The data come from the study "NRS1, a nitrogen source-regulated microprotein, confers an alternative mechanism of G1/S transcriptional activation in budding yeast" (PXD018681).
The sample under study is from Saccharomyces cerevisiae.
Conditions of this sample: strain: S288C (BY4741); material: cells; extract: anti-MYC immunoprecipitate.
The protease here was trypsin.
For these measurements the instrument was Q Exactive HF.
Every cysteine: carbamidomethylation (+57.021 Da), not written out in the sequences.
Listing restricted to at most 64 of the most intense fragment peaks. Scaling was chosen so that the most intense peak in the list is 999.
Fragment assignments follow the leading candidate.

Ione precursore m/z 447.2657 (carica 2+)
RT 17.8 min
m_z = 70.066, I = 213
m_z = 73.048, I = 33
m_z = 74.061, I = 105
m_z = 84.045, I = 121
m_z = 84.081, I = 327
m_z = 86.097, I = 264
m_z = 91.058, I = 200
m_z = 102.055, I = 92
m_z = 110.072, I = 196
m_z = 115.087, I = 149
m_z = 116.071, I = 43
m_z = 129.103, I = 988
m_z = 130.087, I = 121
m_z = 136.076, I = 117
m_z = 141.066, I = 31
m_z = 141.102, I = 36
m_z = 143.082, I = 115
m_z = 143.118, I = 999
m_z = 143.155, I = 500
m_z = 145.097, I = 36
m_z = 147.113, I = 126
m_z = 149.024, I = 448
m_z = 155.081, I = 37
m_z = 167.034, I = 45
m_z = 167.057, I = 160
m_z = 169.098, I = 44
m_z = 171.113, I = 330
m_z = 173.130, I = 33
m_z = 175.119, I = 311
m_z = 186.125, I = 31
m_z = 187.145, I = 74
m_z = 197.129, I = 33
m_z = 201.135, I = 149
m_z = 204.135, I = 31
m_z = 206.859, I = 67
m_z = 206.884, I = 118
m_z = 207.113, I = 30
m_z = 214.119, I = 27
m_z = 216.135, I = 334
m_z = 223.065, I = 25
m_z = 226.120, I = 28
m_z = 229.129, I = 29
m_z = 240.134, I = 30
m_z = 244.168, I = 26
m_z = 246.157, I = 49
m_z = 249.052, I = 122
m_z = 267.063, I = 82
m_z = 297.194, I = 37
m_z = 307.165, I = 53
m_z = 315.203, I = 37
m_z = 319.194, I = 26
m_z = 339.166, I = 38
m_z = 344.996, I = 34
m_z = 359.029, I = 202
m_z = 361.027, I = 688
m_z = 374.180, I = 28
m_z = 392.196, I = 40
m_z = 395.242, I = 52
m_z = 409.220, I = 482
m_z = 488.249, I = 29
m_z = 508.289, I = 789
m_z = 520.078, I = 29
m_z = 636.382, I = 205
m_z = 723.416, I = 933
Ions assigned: y1 +R 175.119, y2 +A 246.157, y3 +Y 409.220, y4 +V 508.289, y5 +K 636.382, y6 +S 723.416, b2 +AV 171.113, y2-NH3 229.129, y3-NH3 392.196, b3-H2O 240.134, a2 143.118, VSK-H2O internal 297.194, VSK internal 315.203, Imm-K-NH3 84.081, Imm-Y 136.076
Peptide call: AVSKVYAR [very strong]
Modified residues: none | Chemical formula: C40H68N12O11 | Precursor error: +4.2 ppm | Explained intensity: 42%